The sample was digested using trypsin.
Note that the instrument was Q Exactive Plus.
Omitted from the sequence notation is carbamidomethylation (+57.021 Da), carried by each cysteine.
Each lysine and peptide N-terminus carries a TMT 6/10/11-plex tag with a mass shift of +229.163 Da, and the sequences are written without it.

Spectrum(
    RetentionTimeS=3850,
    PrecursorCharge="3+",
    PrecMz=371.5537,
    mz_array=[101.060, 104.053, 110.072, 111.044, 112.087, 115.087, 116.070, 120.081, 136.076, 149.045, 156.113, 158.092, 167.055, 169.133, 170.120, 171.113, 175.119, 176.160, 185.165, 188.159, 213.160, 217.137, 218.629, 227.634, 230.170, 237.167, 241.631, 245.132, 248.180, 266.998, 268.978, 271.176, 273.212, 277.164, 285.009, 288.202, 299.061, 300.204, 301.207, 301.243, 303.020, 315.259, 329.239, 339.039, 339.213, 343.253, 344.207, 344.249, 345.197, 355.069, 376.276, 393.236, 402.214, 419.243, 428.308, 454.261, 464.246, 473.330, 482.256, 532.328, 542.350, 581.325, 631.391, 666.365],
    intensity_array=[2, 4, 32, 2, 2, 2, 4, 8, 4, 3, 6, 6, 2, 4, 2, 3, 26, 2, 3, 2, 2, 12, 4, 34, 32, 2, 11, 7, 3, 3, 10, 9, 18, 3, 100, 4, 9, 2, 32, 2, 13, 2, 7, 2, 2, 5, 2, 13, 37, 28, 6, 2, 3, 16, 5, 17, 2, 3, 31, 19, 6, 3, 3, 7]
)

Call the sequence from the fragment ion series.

With m/z 371.5537 and charge 3+, the precursor has a neutral mass of 1111.639 Da.

We read the y series from the C-terminus, starting from water plus a proton (19.018):
y1 175.119: +156.101 = R
y2 288.202: +113.083 = L/I
y3 419.243: +131.041 = M
y4 532.328: +113.085 = L/I
y5 631.391: +99.063 = V
Final y -> MH+: 481.26 = a gap that fits D + H, after taking off the terminal +229.16 (order open)

b series, N-terminal residue first, counted from a proton (1.007):
b1 345.197: +344.190 = D with the terminal +229.16
b2 482.256: +137.059 = H
b3 581.325: +99.069 = V

Peptide: DHVIMLR | calculated mass: 1111.637 Da. Note that the steps do not separate L from I.

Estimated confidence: 0.99
Matched peaks: 175.119 -> y1 | 288.202 -> y2 | 419.243 -> y3 | 532.328 -> y4 | 631.391 -> y5 | 345.197 -> b1 | 482.256 -> b2 | 241.631 -> b2^2 | 581.325 -> b3 | 158.092 -> y1-17 | 271.176 -> y2-17 | 402.214 -> y3-17 | 464.246 -> b2-18 | 454.261 -> a2 | 104.053 -> immonium M | 110.072 -> immonium H | 112.087 -> immonium R-17 | 230.170 -> whole tag